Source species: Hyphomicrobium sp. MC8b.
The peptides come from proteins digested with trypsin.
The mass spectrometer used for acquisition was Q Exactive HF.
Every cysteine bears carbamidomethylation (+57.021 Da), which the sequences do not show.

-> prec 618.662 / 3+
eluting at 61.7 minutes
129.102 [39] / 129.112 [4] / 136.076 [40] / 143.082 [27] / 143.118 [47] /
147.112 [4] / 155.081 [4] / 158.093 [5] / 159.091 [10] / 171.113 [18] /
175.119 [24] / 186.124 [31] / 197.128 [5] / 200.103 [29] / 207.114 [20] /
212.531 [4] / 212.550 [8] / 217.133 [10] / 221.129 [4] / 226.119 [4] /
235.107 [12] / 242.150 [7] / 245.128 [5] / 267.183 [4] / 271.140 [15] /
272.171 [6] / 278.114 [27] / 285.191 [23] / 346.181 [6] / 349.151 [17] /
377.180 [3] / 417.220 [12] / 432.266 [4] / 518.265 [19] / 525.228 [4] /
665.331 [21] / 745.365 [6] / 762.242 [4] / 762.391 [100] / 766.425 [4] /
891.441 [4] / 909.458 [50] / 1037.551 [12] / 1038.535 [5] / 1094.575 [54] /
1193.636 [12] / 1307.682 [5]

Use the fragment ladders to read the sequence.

Precursor at m/z 618.662 and 3+, hence neutral mass 1852.964 Da.

Reading from the C-terminal end, the y series starts at water plus a proton (19.018):
y1 175.119: +156.101 = R
y3 346.181: +171.062 = a gap that could be G + N
y4 417.220: +71.039 = A
y5 518.265: +101.045 = T
y6 665.331: +147.066 = F
y7 762.391: +97.060 = P
y8 909.458: +147.067 = F
y9 1037.551: +128.093 = K
y10 1094.575: +57.024 = G
y11 1193.636: +99.061 = V
y12 1307.682: +114.046 = N
MH+ - last y ion: 546.29 = a stretch that the mass alone does not identify

b series, N-terminal residue first, counted from a proton (1.007):
b2 143.082: +142.075 = possibly A + A
b3 200.103: +57.021 = G

Joining the ladders at b 200.103 and y 1307.682: 347.19 = a stretch that the mass alone does not identify

From these steps alone: [142.075 Da]G[347.19 Da]NVGKFPFTA[171.062 Da]R.

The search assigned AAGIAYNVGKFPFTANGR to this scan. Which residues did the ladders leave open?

142.075 = AA (calculated 142.074)
347.19 = IAY (calculated 347.185)
171.062 = NG (calculated 171.064)
Peptide mass: 1852.958 Da (calculated).

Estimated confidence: 0.98
Identified fragments: 762.391 is y7; 1094.575 is y10; 909.458 is y8; 143.118 is internal-GI-CO; 136.076 is Y immonium; 186.124 is internal-GK; 200.103 is b3; 278.114 is internal-YN; 143.082 is b2; 175.119 is y1; 285.191 is internal-VGK; 665.331 is y6; 207.114 is internal-AY-CO; 518.265 is y5; 171.113 is internal-GI; 349.151 is internal-AYN; 271.140 is internal-NVG; 417.220 is y4; 1037.551 is y9; 235.107 is internal-AY; 1193.636 is y11; 217.133 is internal-FP-CO; 242.150 is internal-AGI; 745.365 is y7-NH3; 346.181 is y3; 245.128 is internal-FP; 1307.682 is y12; 158.093 is y1-NH3; 891.441 is y8-H2O; 129.112 is R immonium; 377.180 is internal-YNV